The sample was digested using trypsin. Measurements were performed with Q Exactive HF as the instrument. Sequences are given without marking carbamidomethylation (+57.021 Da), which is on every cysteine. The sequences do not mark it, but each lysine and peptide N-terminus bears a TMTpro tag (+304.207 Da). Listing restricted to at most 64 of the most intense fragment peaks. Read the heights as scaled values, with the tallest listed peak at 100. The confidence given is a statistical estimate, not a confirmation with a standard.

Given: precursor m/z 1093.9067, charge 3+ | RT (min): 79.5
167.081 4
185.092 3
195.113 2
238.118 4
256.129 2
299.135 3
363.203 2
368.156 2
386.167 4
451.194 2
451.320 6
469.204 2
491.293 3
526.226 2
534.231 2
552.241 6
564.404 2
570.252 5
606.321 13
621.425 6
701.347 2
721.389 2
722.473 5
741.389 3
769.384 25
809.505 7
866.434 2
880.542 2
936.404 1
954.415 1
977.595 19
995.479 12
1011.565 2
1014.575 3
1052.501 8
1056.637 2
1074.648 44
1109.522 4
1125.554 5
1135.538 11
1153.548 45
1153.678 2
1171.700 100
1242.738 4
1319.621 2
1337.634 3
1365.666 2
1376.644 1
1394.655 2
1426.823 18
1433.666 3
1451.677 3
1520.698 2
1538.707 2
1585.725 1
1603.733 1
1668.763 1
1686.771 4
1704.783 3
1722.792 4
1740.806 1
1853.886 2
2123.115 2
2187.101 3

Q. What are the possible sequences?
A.
1) WDYPEGTPSGGSTTLPSAPPPASTGLK (99%)

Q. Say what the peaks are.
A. y1 at 451.320; y2 at 564.404; y3 at 621.425; y4 at 722.473; y5 at 809.505; y6 at 880.542; y7 at 977.595; y8 at 1074.648; y9 at 1171.700; y10 at 1242.738; y12 at 1426.823; b1 at 491.293; b2 at 606.321; b3 at 769.384; b4 at 866.434; b5 at 995.479; b6 at 1052.501; b7 at 1153.548; b9 at 1337.634; b10 at 1394.655; b11 at 1451.677; b12 at 1538.707; b14 at 1740.806; b15 at 1853.886; y8-H2O at 1056.637; b7-H2O at 1135.538; b9-H2O at 1319.621; b10-H2O at 1376.644; b11-H2O at 1433.666; b12-H2O at 1520.698; b14-H2O at 1722.792; a3 at 741.389; a7 at 1125.554; internal PS-H2O at 167.081; internal PS at 185.092; internal PP at 195.113; internal GTP-H2O at 238.118; internal GTP at 256.129; internal PSGG at 299.135; internal APPP at 363.203; internal PSGGS at 386.167